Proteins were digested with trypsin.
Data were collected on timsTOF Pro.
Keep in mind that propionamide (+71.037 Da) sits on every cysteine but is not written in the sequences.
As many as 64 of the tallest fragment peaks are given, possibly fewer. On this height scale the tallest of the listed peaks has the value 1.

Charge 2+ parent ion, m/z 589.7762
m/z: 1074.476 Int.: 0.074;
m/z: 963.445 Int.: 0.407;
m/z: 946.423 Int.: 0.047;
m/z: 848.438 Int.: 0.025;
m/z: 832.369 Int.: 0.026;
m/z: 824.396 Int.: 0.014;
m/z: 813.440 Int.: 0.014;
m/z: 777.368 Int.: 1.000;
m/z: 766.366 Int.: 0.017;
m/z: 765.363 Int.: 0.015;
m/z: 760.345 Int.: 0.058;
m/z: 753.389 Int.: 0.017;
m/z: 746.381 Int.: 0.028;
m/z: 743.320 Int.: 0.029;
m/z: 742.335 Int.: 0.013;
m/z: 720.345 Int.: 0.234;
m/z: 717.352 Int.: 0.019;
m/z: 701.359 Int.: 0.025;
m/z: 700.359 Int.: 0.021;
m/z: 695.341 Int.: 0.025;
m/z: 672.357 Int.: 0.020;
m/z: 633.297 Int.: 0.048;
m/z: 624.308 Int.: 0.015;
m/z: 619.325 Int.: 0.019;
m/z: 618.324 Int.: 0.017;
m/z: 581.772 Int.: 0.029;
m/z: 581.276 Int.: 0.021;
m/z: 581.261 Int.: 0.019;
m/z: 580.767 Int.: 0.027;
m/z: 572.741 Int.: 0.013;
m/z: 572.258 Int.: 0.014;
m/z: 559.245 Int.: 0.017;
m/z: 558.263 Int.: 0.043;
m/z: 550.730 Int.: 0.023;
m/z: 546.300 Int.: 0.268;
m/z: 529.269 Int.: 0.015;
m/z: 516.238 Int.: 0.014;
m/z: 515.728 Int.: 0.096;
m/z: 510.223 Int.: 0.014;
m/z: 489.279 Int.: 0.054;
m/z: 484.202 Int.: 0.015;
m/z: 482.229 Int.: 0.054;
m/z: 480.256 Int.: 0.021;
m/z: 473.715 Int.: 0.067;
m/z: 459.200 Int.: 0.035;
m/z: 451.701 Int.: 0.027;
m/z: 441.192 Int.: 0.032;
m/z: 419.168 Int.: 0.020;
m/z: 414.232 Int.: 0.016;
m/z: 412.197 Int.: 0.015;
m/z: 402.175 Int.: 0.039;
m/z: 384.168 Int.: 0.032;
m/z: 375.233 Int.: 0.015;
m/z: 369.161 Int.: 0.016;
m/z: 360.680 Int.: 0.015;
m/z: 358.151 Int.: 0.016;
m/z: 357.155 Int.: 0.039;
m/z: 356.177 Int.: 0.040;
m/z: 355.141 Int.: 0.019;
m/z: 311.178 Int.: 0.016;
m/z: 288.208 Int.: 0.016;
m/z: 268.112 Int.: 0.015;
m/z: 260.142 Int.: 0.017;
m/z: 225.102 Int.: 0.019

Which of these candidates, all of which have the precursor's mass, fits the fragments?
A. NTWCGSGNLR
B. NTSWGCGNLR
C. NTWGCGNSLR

Which one? C, NTWGCGNSLR. b and y ions that find a matching peak: 6 for A, 3 for B and 11 for C.

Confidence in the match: 99%
Explained peaks: 288.208 (y2) | 360.680 (y6²⁺) | 375.233 (y3) | 384.168 (b3-H2O) | 402.175 (b3) | 441.192 (b4-H2O) | 459.200 (b4) | 473.715 (y8-NH3²⁺) | 482.229 (y8²⁺) | 489.279 (y4) | 529.269 (y5-NH3) | 546.300 (y5) | 580.767 (precursor-H2O²⁺) | 581.261 (precursor-NH3²⁺) | 720.345 (y6) | 760.345 (y7-NH3) | 777.368 (y7) | 946.423 (y8-NH3) | 963.445 (y8)